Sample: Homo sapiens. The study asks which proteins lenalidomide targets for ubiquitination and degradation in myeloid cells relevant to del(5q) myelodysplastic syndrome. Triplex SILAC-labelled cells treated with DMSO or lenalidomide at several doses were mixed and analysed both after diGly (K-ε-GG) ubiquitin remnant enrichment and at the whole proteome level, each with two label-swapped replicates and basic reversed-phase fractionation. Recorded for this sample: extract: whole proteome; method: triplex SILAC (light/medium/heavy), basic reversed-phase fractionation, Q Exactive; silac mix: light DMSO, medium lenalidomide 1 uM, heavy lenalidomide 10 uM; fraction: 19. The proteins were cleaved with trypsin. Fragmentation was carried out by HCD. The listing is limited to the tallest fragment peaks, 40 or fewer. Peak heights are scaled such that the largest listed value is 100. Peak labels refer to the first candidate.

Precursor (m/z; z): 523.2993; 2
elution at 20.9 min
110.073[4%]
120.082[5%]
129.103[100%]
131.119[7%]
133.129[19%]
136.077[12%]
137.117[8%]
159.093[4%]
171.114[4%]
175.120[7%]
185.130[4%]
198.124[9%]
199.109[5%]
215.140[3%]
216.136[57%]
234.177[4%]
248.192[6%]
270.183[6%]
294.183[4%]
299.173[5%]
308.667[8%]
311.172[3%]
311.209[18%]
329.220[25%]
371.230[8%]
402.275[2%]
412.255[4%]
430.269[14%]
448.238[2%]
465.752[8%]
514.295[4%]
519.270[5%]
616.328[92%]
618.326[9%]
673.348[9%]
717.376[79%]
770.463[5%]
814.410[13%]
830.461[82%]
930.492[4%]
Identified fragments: 616.328: y6, 830.461: y8, 717.376: y7, 216.136: b2, 329.220: b3, 311.209: b3-H2O, 430.269: b4, 198.124: b2-H2O, 308.667: y6++, 175.120: y1, 199.109: b2-NH3, 519.270: y5, 412.255: b4-H2O, 514.295: parent-H2O++, 215.140: int. IT, 402.275: a4, 448.238: y4
Possible identities:
* SKITPAMAAR (99%)
PTMs: none
Theoretical neutral mass: 1044.5750 Da
Intensity explained: 63%
Backbone bonds with an ion: 6 of 9
Taxon: Homo sapiens
Measured neutral mass: 1044.584 Da
Order taken from the database: S1-K2, M7-A9